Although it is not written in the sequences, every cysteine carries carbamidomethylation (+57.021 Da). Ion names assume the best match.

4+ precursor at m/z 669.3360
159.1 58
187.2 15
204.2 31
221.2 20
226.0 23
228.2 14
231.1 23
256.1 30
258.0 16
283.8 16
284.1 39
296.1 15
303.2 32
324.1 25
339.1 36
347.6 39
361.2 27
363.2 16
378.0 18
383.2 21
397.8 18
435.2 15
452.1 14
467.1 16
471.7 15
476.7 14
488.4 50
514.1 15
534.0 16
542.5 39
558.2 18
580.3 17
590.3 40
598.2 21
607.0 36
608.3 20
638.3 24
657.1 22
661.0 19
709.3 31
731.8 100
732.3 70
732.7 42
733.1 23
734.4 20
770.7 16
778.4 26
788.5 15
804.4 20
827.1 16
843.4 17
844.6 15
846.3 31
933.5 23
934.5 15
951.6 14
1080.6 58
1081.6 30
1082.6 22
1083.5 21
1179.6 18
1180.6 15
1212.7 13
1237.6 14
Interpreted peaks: no assignments
Suggested sequence: not identified
Measured neutral mass: 2673.315 Da

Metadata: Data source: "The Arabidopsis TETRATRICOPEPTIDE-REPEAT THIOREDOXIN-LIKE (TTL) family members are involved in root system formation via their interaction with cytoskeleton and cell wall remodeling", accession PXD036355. The sample originates from Arabidopsis thaliana. Conditions of this sample: material: seedlings (2-week-old); extract: anti-GFP immunoprecipitate. Proteins were proteolysed with trypsin. Spectra were acquired on Orbitrap Fusion. Low-resolution MS/MS; allow 0.5 m/z on fragment masses.